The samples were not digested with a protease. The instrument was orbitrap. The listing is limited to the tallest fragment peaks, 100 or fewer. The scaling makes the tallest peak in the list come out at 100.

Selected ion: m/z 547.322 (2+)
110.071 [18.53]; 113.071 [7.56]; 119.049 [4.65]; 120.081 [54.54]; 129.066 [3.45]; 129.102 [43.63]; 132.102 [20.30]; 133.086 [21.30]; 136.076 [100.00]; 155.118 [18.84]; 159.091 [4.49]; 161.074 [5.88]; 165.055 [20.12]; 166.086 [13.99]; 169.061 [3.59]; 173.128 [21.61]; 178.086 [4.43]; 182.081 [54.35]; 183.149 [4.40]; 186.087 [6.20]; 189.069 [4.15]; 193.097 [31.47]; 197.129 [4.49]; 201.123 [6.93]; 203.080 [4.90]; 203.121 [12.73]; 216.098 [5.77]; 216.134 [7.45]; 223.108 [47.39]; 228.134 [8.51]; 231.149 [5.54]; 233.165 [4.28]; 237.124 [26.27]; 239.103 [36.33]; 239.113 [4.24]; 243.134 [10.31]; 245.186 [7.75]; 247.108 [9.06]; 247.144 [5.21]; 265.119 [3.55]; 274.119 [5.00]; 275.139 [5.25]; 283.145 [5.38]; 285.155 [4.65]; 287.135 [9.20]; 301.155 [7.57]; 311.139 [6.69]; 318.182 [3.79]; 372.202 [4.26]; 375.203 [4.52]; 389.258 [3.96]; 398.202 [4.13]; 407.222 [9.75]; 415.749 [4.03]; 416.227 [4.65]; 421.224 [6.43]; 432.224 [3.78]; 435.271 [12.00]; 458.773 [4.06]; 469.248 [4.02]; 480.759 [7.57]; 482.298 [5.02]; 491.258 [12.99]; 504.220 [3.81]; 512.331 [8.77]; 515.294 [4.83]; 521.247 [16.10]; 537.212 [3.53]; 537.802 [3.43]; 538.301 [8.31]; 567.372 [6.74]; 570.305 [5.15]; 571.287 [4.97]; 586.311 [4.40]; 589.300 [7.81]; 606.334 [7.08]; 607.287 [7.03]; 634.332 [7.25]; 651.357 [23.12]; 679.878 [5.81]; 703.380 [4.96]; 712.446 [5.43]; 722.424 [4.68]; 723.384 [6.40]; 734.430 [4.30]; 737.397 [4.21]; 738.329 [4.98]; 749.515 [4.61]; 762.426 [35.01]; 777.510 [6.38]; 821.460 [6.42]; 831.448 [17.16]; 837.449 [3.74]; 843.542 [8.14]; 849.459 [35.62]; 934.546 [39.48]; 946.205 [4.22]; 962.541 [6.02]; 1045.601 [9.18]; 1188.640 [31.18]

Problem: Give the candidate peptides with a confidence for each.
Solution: TYRNVKSLI
Chance of being right: 99%

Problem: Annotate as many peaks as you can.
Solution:
- y_1, 132.102
- imm(Y), 136.076
- a_2, 237.124
- y_2, 245.186
- b_2-H2O, 247.108
- b_2, 265.119
- b_7-H2O²⁺, 416.227
- b_3, 421.224
- a_5, 606.334
- b_5, 634.332
- a_6, 734.430
- b_6, 762.426
- a_7, 821.460
- b_7-H2O, 831.448
- b_7, 849.459
- a_8, 934.546
- b_8, 962.541

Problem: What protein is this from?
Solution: Unconventional myosin-XIX (MYO19, Q96H55), residues 113 to 121.

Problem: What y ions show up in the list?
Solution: y1 and y2.

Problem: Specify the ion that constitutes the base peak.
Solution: Ion: imm(Y). m/z: 136.076. Corresponds to the immonium ion of tyrosine.